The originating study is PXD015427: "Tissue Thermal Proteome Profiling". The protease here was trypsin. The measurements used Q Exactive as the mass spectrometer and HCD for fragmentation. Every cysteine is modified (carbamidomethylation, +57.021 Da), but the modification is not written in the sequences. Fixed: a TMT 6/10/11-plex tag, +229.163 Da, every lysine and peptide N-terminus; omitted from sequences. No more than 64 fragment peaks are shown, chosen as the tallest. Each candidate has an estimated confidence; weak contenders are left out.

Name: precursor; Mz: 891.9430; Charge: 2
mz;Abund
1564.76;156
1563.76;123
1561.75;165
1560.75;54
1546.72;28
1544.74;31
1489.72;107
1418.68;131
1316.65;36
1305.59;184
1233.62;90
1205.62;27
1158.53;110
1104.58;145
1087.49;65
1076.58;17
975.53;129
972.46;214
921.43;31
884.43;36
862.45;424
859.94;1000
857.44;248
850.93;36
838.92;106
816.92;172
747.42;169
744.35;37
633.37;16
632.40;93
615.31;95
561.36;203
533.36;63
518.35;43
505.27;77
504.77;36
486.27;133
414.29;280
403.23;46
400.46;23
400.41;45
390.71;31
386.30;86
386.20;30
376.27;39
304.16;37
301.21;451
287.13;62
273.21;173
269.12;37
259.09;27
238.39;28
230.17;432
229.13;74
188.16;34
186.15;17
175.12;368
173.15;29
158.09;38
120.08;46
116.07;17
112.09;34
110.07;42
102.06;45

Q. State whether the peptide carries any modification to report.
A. Yes (oxidation on M10).

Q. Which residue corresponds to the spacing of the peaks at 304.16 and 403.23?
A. The two peaks differ by 99.07; this matches valine (V), residue mass 99.07.

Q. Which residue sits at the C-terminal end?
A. Arginine (R).

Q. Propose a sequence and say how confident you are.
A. ALFADDIEEM[Oxidation]VER
Confidence: 0.99
Competing matches: -

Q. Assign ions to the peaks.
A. 102.06 [immonium E], 112.09 [immonium R-NH3], 120.08 [immonium F], 158.09 [y1-NH3], 175.12 [y1], 230.17 [whole tag], 259.09 [int(EE)], 273.21 [a1], 287.13 [y2-NH3], 301.21 [b1], 304.16 [y2], 386.20 [y3-NH3], 386.30 [a2], 403.23 [y3], 414.29 [b2], 486.27 [y4-CH4SO], 533.36 [a3], 561.36 [b3], 615.31 [y5-CH4SO], 632.40 [b4], 744.35 [y6-CH4SO], 747.42 [b5], 857.44 [y7-CH4SO], 859.94 [p-CH4SO++], 862.45 [b6], 921.43 [y7], 972.46 [y8-CH4SO], 975.53 [b7], 1076.58 [a8], 1087.49 [y9-CH4SO], 1104.58 [b8], 1158.53 [y10-CH4SO], 1205.62 [a9], 1233.62 [b9], 1305.59 [y11-CH4SO], 1316.65 [b10-CH4SO], 1418.68 [y12-CH4SO]